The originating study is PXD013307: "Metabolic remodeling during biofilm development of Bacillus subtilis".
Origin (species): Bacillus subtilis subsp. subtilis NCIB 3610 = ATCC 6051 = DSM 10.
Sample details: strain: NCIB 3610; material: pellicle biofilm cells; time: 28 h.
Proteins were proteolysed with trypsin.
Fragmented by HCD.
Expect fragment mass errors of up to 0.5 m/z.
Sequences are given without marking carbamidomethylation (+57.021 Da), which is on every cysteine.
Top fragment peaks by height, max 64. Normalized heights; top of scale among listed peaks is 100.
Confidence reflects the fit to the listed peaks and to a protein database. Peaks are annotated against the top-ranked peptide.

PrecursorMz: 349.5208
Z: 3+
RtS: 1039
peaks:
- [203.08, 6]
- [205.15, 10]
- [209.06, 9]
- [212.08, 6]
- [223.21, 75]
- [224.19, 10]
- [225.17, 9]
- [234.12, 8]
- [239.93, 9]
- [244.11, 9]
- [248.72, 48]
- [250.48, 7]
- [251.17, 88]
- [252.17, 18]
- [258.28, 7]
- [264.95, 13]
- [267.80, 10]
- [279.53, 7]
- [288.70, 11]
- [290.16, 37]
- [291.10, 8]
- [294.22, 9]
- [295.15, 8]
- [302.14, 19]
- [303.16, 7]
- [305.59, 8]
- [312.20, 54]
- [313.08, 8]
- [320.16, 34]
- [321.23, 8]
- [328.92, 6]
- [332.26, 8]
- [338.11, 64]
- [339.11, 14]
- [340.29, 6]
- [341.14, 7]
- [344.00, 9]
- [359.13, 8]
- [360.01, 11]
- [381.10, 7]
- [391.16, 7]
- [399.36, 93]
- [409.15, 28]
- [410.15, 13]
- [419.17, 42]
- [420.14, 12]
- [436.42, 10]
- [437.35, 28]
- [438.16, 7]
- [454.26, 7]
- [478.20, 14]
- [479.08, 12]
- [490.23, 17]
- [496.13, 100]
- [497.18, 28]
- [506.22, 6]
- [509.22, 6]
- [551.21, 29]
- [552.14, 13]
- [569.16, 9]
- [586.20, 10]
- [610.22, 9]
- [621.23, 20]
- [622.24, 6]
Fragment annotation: y2 +HR 312.20, y3 +S 399.36, y4 +P 496.13, y4^2 248.72, y5 +N 610.22, y5^2 305.59, b2 +HI 251.17, b3 +S 338.11, b4 +V 437.35, b5 +N 551.21, y2-H2O 294.22, b3-H2O 320.16, a2 223.21, b4 isotope 438.16, y4 isotope 497.18, b5 isotope 552.14
Top candidate: HISVNPSHR, almost certain
Mods: none | Molecular formula: C44H71N17O13 | Calculated mass: 1045.5417 Da | Precursor mass error: -1.1 ppm | Source protein: Protein RibT (ribT, P17622) | Organism: Bacillus subtilis